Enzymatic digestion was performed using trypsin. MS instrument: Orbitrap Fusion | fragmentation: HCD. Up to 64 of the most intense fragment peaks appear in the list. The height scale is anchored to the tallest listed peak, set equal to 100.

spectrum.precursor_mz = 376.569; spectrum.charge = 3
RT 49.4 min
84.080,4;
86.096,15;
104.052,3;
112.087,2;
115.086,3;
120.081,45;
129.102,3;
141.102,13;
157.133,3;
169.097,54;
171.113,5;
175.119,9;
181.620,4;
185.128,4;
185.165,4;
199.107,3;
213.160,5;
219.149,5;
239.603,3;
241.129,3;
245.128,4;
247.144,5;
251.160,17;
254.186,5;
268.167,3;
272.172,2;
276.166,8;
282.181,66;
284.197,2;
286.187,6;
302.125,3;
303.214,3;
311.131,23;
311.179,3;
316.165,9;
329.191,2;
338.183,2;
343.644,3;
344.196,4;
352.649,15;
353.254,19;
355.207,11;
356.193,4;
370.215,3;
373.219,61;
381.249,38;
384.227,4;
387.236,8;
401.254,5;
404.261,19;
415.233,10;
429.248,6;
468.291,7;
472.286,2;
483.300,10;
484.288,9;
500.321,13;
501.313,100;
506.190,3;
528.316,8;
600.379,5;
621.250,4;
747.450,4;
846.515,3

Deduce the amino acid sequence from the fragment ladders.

The precursor m/z of 376.569 at charge 3+ translates to a neutral mass of 1126.685 Da.

y series, reading in from the C-terminus, initial value water plus a proton (19.018):
y2 303.214: +284.196 = a gap that may be K + R (this step gives no order)
y3 404.261: +101.047 = T
y4 501.313: +97.052 = P
y5 600.379: +99.066 = V
y6 747.450: +147.071 = F
y7 846.515: +99.065 = V
Last y ion to whole peptide (MH+): 281.18 = an unread stretch

b-ion series, N-terminus onward, starting at 1.007 (a proton):
b2 169.097: +168.090 = a gap that may be A + P (this step gives no order)
b3 282.181: +113.084 = L/I
b4 381.249: +99.068 = V
b5 528.316: +147.067 = F

Combined: {168.090}LVFVPT{284.196}. These steps give only the mass of each gap. Leu and Ile weigh the same, so both are written L.

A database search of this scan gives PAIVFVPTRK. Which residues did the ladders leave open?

168.090 = PA (calculated 168.090)
284.196 = RK (calculated 284.196)
Calculated mass 1126.686 Da; observed 1126.685 Da.

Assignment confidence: very strong, 99%
Peak annotations: 84.080 [imm. K-NH3], 86.096 [imm. L/I], 112.087 [imm. R-NH3], 120.081 [imm. F], 129.102 [y1-H2O], 141.102 [a2], 157.133 [int(AI-CO)], 169.097 [b2], 171.113 [int(PT-CO)], 185.128 [int(AI)], 185.165 [int(IV-CO)], 199.107 [int(PT)], 213.160 [int(IV)], 219.149 [int(VF-CO)], 247.144 [int(VF)], 251.160 [y4²⁺], 254.186 [a3], 282.181 [b3], 284.197 [int(AIV)], 286.187 [y2-NH3], 303.214 [y2], 344.196 [int(FVP)], 353.254 [a4], 355.207 [int(PTR)], 381.249 [b4], 387.236 [y3-NH3], 404.261 [y3], 483.300 [y4-H2O], 484.288 [y4-NH3], 500.321 [a5], 501.313 [y4], 528.316 [b5], 600.379 [y5], 747.450 [y6], 846.515 [y7]